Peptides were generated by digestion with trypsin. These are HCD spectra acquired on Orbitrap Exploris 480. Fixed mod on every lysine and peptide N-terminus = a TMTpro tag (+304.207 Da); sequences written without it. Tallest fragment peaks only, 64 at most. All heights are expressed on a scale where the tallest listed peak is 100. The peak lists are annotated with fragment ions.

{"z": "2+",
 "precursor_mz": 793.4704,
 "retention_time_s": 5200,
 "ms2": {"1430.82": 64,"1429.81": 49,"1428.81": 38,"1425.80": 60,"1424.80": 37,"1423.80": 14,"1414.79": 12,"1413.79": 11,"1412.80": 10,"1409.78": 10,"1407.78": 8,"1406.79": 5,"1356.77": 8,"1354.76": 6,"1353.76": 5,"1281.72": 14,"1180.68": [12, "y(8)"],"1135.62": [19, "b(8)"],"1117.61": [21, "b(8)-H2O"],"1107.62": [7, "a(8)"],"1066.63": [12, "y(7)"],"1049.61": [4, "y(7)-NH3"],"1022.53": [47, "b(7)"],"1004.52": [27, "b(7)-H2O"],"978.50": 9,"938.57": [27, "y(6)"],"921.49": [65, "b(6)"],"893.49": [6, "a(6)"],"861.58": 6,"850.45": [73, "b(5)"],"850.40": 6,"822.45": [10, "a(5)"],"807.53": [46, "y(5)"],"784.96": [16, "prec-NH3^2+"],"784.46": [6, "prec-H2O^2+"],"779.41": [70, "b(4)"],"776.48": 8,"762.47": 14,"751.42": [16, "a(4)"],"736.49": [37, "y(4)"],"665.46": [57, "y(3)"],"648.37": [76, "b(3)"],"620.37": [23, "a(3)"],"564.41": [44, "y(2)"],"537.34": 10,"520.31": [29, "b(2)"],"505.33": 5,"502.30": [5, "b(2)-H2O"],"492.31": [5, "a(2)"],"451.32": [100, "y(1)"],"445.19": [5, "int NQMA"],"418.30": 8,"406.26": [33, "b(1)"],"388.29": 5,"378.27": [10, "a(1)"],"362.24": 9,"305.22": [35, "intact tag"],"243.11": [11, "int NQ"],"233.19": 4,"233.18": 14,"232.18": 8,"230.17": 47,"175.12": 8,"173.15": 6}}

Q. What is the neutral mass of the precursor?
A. The calculation (m/z − 1.00728) × 2 returns 1584.926 Da.

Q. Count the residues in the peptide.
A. 9 residues.

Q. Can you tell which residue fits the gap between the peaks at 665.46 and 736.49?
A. The interval measures 71.03 and matches alanine (A), residue mass 71.04.

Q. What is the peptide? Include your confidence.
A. TNQMAATIK (prob. 0.99)

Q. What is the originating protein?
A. Protein RUFY3 (Rufy3, Q9D394), residues 433 to 441.